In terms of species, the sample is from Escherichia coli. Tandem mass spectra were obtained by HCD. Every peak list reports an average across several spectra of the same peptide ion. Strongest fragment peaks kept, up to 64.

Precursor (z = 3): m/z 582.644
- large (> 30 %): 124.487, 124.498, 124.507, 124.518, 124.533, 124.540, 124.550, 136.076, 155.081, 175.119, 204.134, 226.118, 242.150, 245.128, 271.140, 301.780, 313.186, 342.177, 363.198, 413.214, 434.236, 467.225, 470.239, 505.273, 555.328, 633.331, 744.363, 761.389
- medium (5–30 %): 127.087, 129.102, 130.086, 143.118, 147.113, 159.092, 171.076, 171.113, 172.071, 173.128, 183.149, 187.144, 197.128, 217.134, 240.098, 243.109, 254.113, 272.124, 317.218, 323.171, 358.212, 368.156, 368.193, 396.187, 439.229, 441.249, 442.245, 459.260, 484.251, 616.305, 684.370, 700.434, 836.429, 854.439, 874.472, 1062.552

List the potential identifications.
{"PGAPFITSTLQQAASTR": "99%"}

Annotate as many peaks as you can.
a2 (127.087), b2 (155.081), y1 (175.119), b3 (226.118), QAA internal (271.140), b4 (323.171), PFI internal (358.212), y3 (363.198), y4 (434.236), LQQA internal (441.249), a5 (442.245), PFIT internal (459.260), b5 (470.239), y5 (505.273), y6-NH3 (616.305), y6 (633.331), b7 (684.370), y7-NH3 (744.363), y7 (761.389), b9-H2O (854.439), y8 (874.472), y10 (1062.552)